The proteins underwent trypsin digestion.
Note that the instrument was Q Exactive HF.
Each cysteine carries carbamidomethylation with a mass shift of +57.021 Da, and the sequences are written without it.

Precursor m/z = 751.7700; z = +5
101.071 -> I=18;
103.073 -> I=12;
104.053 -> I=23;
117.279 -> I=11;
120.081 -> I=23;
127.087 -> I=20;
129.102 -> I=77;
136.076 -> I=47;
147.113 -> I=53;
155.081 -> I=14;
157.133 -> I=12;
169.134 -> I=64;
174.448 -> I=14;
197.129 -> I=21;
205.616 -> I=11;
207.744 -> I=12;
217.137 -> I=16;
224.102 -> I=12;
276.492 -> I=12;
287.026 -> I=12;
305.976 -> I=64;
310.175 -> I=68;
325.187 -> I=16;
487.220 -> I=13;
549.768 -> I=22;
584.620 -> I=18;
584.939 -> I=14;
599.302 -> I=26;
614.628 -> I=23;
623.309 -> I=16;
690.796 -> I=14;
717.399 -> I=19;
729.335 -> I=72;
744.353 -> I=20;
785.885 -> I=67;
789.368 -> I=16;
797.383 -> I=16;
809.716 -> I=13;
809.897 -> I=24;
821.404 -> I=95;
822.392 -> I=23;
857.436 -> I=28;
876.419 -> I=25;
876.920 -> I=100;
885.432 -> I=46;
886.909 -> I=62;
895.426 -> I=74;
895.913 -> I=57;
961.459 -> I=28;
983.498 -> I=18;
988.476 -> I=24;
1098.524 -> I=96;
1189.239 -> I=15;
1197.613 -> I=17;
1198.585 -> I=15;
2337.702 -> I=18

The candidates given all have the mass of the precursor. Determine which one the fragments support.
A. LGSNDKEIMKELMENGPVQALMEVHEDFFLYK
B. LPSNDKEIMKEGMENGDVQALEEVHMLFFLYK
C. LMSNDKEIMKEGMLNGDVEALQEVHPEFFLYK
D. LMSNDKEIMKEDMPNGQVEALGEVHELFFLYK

Option: A; peptide: LGSNDKEIMKELMENGPVQALMEVHEDFFLYK. For the b and y ions, the match counts are 20 for A, 3 for B, 3 for C and 3 for D.

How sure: very high, 99%
Fragment matches:
  101.07 immonium Q
  104.05 immonium M
  120.08 immonium F
  127.09 internal GP-CO
  129.10 y1-H2O
  136.08 immonium Y
  147.11 y1
  155.08 internal GP
  169.13 internal PV-CO
  197.13 internal PV
  310.18 y2
  325.19 internal PVQ
  487.22 b5
  549.77 y8^2
  599.30 y9^2
  623.31 b11^2
  717.40 y5
  729.34 y11^2
  744.35 b7
  785.89 y12^2
  809.90 b14^2
  821.40 y13^2
  857.44 b8
  876.42 y14-H2O^2
  876.92 y14-NH3^2
  885.43 y14^2
  886.91 b16-NH3^2
  895.43 b16^2
  961.46 y7
  983.50 y16^2
  988.48 b9
  1098.52 y8
  1197.61 y9